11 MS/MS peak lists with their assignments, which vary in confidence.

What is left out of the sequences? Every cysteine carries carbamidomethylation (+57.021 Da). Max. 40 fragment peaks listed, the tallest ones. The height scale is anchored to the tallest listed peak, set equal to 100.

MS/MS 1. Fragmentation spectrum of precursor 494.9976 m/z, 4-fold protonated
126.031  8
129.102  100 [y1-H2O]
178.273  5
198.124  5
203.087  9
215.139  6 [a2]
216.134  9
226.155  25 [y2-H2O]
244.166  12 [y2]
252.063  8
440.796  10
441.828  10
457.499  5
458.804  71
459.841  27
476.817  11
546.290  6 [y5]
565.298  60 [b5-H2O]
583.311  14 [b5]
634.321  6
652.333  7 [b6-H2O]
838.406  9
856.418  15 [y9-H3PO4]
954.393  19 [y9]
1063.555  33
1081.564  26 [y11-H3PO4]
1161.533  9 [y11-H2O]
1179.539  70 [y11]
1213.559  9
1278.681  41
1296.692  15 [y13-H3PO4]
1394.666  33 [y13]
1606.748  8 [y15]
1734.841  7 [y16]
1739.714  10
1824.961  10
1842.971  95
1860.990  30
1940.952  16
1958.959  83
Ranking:
- ELKPDSKPKPSS(+79.97)GSNTPK, long shot
- ELKPDSKPKPS(+79.97)SGSNTPK, long shot
- ELKPDSKPKPSSGSNT(+79.97)PK, long shot

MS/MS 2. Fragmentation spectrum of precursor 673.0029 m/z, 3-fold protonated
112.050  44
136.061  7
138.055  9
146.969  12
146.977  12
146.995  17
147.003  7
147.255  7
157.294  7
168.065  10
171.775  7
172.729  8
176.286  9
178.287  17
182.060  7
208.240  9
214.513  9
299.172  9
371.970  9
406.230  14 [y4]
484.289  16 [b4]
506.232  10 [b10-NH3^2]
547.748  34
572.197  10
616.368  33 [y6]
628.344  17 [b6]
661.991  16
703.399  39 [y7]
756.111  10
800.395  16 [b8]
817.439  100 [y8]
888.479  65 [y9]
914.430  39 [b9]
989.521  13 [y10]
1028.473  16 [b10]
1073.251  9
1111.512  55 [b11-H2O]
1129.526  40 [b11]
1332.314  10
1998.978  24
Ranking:
- RLDVSGN(+0.98)GNNTANSPISTAK, very likely
PTMs: deamidation on N7; Elemental formula: C81H137N27O33; Calculated mass: 2015.9872 Da; Matched intensity: 59%

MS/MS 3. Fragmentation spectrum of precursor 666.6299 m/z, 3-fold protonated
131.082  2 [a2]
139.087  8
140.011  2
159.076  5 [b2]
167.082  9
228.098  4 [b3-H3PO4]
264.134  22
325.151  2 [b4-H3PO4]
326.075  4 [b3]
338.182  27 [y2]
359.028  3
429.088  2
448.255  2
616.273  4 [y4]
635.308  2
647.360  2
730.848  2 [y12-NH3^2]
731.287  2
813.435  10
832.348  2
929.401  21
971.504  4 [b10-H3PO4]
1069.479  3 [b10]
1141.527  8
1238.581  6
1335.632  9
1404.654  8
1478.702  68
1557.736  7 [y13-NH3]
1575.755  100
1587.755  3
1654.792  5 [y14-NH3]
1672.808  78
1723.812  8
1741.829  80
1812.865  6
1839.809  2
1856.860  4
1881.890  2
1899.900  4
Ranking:
- SAS(+79.97)PPPRPAQPTNYDYR via the M+1 peak, likely

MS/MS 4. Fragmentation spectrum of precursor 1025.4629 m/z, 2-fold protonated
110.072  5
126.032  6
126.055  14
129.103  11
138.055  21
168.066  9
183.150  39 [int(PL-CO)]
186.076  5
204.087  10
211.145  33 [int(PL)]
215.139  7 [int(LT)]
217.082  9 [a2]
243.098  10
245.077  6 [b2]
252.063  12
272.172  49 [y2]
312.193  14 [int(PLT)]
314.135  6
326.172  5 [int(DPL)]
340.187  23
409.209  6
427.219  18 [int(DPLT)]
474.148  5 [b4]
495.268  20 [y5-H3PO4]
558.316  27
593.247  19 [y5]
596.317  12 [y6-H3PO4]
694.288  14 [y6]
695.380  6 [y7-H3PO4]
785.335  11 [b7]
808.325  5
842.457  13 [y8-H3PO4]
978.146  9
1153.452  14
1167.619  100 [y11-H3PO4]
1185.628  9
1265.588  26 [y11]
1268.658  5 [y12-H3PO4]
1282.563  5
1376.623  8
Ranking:
- DENDPLTPEVFVTPGS(+79.97)PR, near certain
PTMs: phosphorylation on S16; Elemental formula: C86H133N22O34P; Calculated mass: 2048.9092 Da; Matched intensity: 66%

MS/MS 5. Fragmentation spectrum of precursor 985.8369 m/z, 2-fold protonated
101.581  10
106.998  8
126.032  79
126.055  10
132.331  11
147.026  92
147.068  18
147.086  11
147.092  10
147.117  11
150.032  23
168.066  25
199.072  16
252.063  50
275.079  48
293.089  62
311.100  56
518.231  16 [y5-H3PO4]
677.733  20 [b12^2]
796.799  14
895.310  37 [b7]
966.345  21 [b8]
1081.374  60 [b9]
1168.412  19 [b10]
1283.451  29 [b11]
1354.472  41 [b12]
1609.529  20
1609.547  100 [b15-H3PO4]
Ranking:
- RDDYDDDADSDAGS(+79.97)EML via the M+1 peak, very likely
PTMs: phosphorylation on S14; Elemental formula: C73H109N20O40PS; Calculated mass: 1968.6568 Da; Matched intensity: 37%; Source protein: G-protein coupled receptors family 1 profile domain-containing protein (A0A913X7H3)

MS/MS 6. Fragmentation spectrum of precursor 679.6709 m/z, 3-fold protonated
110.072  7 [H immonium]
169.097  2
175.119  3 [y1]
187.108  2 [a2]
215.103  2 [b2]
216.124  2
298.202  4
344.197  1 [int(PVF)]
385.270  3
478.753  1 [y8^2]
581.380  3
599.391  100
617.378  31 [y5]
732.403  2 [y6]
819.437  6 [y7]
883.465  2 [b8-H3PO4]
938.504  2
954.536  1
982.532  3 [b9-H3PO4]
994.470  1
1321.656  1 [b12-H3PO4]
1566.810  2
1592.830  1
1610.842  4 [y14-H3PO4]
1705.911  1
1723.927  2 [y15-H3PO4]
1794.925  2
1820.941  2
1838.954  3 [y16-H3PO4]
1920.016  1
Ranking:
- VDITQRTS(+79.97)VHSDPVFVR via the M+1 peak, toss-up
- VDIT(+79.97)QRTSVHSDPVFVR via the M+1 peak, long shot
- VDITQRT(+79.97)SVHSDPVFVR via the M+1 peak, long shot

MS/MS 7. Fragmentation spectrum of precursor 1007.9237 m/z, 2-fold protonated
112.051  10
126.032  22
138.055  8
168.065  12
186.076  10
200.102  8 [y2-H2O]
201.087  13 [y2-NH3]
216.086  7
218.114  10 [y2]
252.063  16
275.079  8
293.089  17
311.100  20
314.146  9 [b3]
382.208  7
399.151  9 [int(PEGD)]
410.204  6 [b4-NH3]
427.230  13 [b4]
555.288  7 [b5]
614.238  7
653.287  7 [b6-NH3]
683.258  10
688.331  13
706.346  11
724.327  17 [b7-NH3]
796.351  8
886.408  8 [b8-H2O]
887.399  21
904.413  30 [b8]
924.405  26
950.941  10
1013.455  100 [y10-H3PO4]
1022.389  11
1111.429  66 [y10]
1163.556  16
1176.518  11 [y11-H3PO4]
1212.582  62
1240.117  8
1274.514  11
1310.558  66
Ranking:
- QNALQDAYPEGDS(+79.97)QSLQA, toss-up
- QNALQDAYPEGDSQS(+79.97)LQA, toss-up
Source protein: Dystrophin (A0A913YBN7)

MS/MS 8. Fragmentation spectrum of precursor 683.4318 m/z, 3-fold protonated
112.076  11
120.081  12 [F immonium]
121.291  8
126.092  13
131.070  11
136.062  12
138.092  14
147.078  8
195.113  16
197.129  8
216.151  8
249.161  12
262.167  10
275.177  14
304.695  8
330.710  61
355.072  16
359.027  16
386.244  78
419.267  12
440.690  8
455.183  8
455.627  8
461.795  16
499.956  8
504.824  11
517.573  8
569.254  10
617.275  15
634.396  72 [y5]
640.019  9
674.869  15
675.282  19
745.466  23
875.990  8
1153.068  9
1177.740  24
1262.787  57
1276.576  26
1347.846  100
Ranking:
- LFGLAVIGILFAVVYPKVK via the M+1 peak, toss-up

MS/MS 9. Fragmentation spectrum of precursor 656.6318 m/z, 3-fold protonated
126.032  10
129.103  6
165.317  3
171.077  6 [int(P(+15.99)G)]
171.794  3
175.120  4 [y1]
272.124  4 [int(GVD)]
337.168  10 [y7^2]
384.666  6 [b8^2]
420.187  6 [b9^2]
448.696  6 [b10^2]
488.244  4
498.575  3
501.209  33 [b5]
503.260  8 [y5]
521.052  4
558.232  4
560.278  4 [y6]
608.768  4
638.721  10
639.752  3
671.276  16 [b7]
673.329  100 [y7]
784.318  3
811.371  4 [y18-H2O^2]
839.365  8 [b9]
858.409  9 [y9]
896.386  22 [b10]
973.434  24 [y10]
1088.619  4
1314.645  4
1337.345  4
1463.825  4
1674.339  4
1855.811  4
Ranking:
- GDRGDP(+15.99)GPAGVDGQP(+15.99)GGP(+15.99)GTR, likely

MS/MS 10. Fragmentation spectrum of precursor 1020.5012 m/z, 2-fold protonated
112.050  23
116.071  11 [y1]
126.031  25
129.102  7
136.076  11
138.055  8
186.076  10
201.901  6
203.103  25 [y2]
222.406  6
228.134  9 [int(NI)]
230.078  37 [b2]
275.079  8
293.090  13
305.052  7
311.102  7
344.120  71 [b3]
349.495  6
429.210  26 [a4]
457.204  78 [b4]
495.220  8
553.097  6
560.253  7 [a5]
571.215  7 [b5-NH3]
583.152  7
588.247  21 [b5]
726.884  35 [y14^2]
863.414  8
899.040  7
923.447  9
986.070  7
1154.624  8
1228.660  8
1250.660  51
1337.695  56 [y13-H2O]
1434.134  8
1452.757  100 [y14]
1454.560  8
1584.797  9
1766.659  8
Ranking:
- DNNIMPPLDADKGETLLSP, very likely
PTMs: none; Elemental formula: C87H142N22O32S; Calculated mass: 2038.9881 Da; Matched intensity: 63%; Source protein: Tight junction protein ZO-1-like (A0A913X555)

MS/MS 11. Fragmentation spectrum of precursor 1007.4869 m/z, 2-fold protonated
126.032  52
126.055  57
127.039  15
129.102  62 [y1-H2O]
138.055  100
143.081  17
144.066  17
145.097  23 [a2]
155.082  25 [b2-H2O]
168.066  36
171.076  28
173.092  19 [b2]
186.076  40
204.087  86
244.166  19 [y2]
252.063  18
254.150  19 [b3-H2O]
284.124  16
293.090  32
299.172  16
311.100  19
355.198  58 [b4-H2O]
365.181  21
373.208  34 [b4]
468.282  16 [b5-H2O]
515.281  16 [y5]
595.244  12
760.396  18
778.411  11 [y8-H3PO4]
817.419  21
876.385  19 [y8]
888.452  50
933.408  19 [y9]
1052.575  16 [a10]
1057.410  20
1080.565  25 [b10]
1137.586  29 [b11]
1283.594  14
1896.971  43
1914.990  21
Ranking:
- ATVTIKEEAHGPPS(+79.97)PSSPK via the M+1 peak, likely
- ATVTIKEEAHGPPSPSS(+79.97)PK via the M+1 peak, long shot
- ATVTIKEEAHGPPSPS(+79.97)SPK via the M+1 peak, long shot

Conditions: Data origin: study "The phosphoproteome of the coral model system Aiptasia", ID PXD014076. Organism of origin: Exaiptasia diaphana. Phosphoproteomics of the sea anemone Aiptasia comparing aposymbiotic (symbiont-free) and symbiotic anemones. Proteolysis was carried out with trypsin. The software merged each recognised isotope cluster into one peak at charge 1.